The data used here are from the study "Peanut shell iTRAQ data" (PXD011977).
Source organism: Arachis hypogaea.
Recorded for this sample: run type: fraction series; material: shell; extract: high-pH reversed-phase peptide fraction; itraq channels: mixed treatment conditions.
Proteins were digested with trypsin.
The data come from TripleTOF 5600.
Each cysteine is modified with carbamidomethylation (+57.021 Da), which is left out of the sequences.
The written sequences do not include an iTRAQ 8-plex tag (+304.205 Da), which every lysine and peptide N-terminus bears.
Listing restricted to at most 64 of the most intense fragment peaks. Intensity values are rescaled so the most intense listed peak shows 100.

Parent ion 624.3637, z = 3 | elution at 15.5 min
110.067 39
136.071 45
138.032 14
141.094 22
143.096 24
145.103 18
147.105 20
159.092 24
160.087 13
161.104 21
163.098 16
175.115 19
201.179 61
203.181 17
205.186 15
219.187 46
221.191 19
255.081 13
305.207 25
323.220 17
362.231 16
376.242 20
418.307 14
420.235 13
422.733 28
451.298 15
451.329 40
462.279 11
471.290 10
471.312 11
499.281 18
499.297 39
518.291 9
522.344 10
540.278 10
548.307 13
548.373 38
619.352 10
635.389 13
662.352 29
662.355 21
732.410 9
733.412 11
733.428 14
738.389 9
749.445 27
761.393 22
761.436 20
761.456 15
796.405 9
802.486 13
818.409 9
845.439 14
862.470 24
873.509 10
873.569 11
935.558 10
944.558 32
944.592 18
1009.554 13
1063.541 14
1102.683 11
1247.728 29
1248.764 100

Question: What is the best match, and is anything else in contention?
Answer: GHYVTFINSPK (very strong)

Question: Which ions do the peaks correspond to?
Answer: 362.23 = b1, 422.73 = b5-H2O 2+, 471.29 = a2, 499.30 = b2, 548.37 = y2, 662.36 = b3, 732.41 = y4-NH3, 733.43 = a4, 749.45 = y4, 761.44 = b4, 862.47 = b5, 1009.55 = b6

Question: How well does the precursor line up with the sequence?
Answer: From the calculated m/z, 624.3594, an error of +7.0 ppm follows.